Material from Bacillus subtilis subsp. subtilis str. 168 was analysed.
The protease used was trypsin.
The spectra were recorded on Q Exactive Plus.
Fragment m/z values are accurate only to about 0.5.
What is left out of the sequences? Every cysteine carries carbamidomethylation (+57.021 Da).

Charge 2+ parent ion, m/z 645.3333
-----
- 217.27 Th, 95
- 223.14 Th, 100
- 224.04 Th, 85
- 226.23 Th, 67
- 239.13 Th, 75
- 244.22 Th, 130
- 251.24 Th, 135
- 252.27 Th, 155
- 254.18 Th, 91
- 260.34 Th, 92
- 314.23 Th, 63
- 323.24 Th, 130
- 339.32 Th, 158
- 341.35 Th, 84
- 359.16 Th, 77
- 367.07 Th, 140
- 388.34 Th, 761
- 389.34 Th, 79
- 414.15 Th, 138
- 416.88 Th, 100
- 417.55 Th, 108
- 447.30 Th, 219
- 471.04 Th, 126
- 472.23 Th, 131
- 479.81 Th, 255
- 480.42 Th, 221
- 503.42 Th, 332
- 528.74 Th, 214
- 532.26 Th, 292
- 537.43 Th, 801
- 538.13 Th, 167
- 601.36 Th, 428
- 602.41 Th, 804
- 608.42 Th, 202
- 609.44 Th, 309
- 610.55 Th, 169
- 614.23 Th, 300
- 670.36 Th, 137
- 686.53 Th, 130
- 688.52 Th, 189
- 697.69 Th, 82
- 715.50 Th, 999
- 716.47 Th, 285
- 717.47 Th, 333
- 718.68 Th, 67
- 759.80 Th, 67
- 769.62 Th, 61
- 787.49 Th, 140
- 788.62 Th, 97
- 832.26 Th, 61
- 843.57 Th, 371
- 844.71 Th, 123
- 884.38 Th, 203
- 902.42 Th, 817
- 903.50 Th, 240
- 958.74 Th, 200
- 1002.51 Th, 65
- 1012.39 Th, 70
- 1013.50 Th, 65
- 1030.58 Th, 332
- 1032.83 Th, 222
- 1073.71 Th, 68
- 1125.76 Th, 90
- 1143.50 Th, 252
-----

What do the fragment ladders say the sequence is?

The neutral mass is 1288.652 Da for the 2+ precursor at m/z 645.3333.

y series from the C-terminal end, starting value H2O + H+ (19.018):
y2 260.34: +241.32 = a gap, perhaps K/Q + L/I
y(n) 388.34: +128.00 = a gap, perhaps K/Q, or A + G
y(n) 503.42: +115.08 = D
y(n) 602.41: +98.99 = V
y(n) 715.50: +113.09 = L/I
y(n) 843.57: +128.07 = K/Q
y(n) 958.74: +115.17 = D
y(n) 1073.71: +114.97 = D
Taking the last y ion from MH+ leaves 215.95 = a gap, perhaps D + T, or E + S

Start at 1.007 (a proton) and follow the b series from the N-terminus:
b2 217.27: +216.26 = a gap, perhaps D + T, or E + S
b4 447.30: +230.03 = a gap, perhaps D + D, or E + T, or M + V
b6 688.52: +241.22 = a gap, perhaps K/Q + L/I
b7 787.49: +98.97 = V
b8 902.42: +114.93 = D
b(n) 1030.58: +128.16 = a gap, perhaps K/Q, or A + G
b(n) 1143.50: +112.92 = L/I
Remainder from the last b ion to MH+ minus water: 128.15 = K/Q

Combined: [216.26]DD(K/Q)LVD[128.16]L(K/Q). These steps give only the mass of each gap. L stands for leucine or isoleucine, which have the same mass.

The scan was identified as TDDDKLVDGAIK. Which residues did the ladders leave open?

216.26: TD, 216.075 by calculation
128.16: GA, 128.059 by calculation
The whole peptide comes to 1288.651 Da, against 1288.652 measured.

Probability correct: 99%
Explained peaks:
217.27: b_2
260.34: y_2
388.34: y_4
389.34: y_4 isotope
447.30: b_4
479.81: y_9 2+
503.42: y_5
537.43: y_10 2+
602.41: y_6
670.36: b_6-H2O
688.52: b_6
715.50: y_7
716.47: y_7 isotope
769.62: b_7-H2O
787.49: b_7
843.57: y_8
844.71: y_8 isotope
884.38: b_8-H2O
902.42: b_8
903.50: b_8 isotope
958.74: y_9
1002.51: a_10
1012.39: b_10-H2O
1030.58: b_10
1073.71: y_10
1125.76: b_11-H2O
1143.50: b_11